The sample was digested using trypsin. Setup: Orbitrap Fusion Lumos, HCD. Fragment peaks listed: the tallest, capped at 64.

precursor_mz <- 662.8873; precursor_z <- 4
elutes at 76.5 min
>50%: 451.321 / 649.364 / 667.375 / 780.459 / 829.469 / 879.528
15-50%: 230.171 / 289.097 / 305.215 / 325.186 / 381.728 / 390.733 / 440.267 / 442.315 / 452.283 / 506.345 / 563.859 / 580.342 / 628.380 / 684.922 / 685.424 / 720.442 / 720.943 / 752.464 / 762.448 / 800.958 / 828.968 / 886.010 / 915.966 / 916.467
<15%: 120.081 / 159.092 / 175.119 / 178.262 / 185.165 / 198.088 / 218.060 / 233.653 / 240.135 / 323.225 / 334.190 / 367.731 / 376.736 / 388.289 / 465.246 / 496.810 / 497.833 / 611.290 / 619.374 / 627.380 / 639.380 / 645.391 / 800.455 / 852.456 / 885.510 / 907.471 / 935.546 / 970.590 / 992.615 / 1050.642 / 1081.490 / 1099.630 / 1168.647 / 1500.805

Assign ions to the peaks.
y1	451.321
y2^2+	442.315
y3^2+	506.345
y4^2+	563.859
y5^2+	628.380
y6^2+	684.922
y7^2+	720.442
y8^2+	800.455
y9^2+	828.968
y10^2+	885.510
b1	452.283
b2	580.342
b3	667.375
b4	780.459
b5	879.528
b6	992.615
y3-NH3^2+	497.833
y5-H2O^2+	619.374
b3-H2O	649.364
b4-H2O	762.448
a3	639.380
a4	752.464
internal GC(cam)	218.060
internal GC(cam)A	289.097
Imm-F	120.081
whole tag	305.215
y6^2+ M+1	685.424
y7^2+ M+1	720.943
y9^2+ M+1	829.469

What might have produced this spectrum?
1) (tmtpro)-FQSIVIGC(cam)ALEDQK(tmtpro)K(tmtpro)	confident